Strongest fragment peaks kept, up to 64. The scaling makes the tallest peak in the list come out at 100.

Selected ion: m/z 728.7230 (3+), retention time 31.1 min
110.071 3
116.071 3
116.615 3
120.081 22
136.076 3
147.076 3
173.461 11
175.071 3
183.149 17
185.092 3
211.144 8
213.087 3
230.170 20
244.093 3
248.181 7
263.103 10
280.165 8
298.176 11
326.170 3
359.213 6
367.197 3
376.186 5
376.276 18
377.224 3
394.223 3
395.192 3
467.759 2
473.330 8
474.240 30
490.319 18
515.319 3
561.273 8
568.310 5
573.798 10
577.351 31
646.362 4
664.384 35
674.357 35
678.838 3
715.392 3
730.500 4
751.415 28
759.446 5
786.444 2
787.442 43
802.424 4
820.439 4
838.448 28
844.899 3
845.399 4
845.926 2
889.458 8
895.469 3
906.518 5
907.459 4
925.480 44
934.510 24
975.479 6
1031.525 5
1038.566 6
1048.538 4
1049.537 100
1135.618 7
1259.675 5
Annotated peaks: y1 at 376.276, y2 at 490.319, y3 at 577.351, y4 at 664.384, y5 at 751.415, y6 at 838.448, y7 at 925.480, y8 at 1038.566, y9 at 1135.618, y9++ at 568.310, b1 at 359.213, b2 at 474.240, b3 at 561.273, b4 at 674.357, b5 at 787.442, b6 at 934.510, b7 at 1049.537, b9 at 1259.675, y6-H2O at 820.439, b7-H2O at 1031.525, a4 at 646.362, a5 at 759.446, a6 at 906.518, internal SS-CO at 147.076, internal SS at 175.071, internal PL-CO at 183.149, internal DP-CO at 185.092, internal PL at 211.144, internal DP at 213.087, internal FD at 263.103, internal PLS-H2O at 280.165, internal PLS at 298.176, internal DPL at 326.170, internal LFD at 376.186, immonium F at 120.081, whole tag at 230.170
Suggested sequence: [TMT6plex]-EN[Deamidated]SLLFDPLSSSSSNK[TMT6plex]
Est. probability: 99%
Lower-ranked matches: nothing close
Modified residues: a TMT 6/10/11-plex tag on the N-terminus, deamidation on N2 and a TMT 6/10/11-plex tag on K16
Formula: C89[13C]8H156N20[15N]2O34
Calculated mass: 2183.1363 Da
Error: +5.0 ppm
Cleavages seen: 15 of 15
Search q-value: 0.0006
Source protein: Aminopeptidase N (ANPEP, P15144)
Organism: Homo sapiens
Order taken from the database: none

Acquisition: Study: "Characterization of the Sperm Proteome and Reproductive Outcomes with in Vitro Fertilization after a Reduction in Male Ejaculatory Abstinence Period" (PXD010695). The sample was sourced from Homo sapiens. Recorded for this sample: material: sperm from semen; clinical group: normal. Proteolytic enzyme: trypsin. MS instrument: Orbitrap Fusion | fragmentation: HCD.